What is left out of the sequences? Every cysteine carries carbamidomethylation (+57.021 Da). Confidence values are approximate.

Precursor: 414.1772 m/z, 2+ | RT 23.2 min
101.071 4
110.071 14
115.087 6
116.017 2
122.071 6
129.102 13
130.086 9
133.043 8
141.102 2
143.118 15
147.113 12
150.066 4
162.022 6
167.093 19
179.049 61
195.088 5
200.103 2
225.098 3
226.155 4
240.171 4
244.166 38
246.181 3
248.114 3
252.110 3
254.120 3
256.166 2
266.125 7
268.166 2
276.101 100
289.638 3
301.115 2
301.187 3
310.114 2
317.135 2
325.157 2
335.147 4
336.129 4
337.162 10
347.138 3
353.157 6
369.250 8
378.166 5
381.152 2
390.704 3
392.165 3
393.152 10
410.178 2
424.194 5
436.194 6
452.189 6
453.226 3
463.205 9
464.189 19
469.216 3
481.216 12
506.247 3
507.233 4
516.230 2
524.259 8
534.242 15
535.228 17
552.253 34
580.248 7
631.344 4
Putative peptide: QSHGAAPC
ID confidence: 98%
Mods: only the fixed ones; Chemical formula: C32H50N12O12S; Monoisotopic mass: 826.3392 Da; Explained intensity: 65%; Cleavage: one end was not made by the enzyme; Residues the ladder does not order: Q1-H3
Fragment annotation: 101.071 a1; 110.071 H immonium; 133.043 C(cam) immonium; 167.093 int. HG-CO; 179.049 y1; 195.088 int. HG; 200.103 int. GAA; 225.098 int. SH; 266.125 int. HGA; 276.101 y2; 325.157 b7^2+; 335.147 b3-H2O; 336.129 b3-NH3; 337.162 int. HGAA; 347.138 y3; 353.157 b3; 392.165 b4-H2O; 393.152 b4-NH3; 410.178 b4; 463.205 b5-H2O; 464.189 b5-NH3; 481.216 b5; 524.259 a6; 534.242 b6-H2O; 535.228 b6-NH3; 552.253 b6

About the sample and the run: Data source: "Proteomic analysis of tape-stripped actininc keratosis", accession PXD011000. The specimen is from Homo sapiens. The sample: material: skin stratum corneum (tape strip); clinical group: actinic keratosis lesion. Proteolysis: trypsin. Instrument: Q Exactive (fragmentation by HCD).